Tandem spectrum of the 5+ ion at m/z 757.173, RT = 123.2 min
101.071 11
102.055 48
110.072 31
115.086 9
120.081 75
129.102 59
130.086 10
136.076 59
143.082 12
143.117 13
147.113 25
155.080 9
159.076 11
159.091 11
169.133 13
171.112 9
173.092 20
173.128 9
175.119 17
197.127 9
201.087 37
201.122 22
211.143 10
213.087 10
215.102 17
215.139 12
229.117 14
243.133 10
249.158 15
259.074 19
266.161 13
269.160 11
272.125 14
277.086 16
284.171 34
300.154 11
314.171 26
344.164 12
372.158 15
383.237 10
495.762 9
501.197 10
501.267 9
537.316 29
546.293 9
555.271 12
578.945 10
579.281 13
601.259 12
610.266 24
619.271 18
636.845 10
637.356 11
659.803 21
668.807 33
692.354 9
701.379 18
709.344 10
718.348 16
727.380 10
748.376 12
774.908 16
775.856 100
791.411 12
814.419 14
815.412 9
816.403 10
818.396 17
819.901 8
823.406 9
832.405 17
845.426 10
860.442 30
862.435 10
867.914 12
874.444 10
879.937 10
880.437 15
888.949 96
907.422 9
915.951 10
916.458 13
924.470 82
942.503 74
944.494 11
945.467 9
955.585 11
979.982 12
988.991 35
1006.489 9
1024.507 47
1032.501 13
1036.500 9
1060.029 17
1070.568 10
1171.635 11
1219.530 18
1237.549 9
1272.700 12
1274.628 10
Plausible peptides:
* EM[+15.9949]IESMKEGSVVVDLAAEAGGNFETTKPGELYVHK (confident, 99%)
Modifications: oxidation on M2
Formula: C164H261N41O57S2
Backbone bonds with an ion: 20 of 34
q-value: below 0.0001
Protein match: NAD(P) transhydrogenase, mitochondrial (Nnt, Q61941)
Residues: 332-366
Measured neutral mass: 3780.829 Da
Labelled peaks:
102.055 a1
110.072 H immonium
115.086 int. AA-28
120.081 F immonium
129.102 y1-18
130.086 y1-17
136.076 Y immonium
143.082 int. AA
147.113 y1
155.080 int. PG
173.092 int. AE-28
201.087 int. AE
201.122 int. DL-28
213.087 b2-64
215.102 int. VD
215.139 int. IE-28
229.117 int. DL
243.133 int. IE
259.074 b2-18
266.161 y2-18
272.125 int. AAE
277.086 b2
284.171 y2
300.154 int. DLA
314.171 int. VVD
372.158 b3-18
383.237 y3
501.197 b4-18
546.293 y4
610.266 b11-18(2+)
619.271 b11(2+)
636.845 y11(2+)
659.803 b12-18(2+)
668.807 b12(2+)
692.354 y12-18(2+)
701.379 y12(2+)
709.344 b13-18(2+)
718.348 b13(2+)
774.908 y13(2+)
775.856 b14(2+)
823.406 b15-18(2+)
832.405 b15(2+)
860.442 y15(2+)
867.914 b16(2+)
879.937 y16-18(2+)
880.437 y16-17(2+)
888.949 y16(2+)
915.951 y17-17(2+)
916.458 y17-17(2+) 13C
924.470 y17(2+)
942.503 y8
979.982 y18-18(2+)
988.991 y18(2+)
1024.507 y19(2+)
1060.029 y20(2+)
1171.635 y10
1219.530 b11-18
1237.549 b11
1272.700 y11

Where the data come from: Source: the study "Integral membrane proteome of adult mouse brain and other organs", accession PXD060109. The sample under study is from Mus musculus. Protease for the digest: trypsin.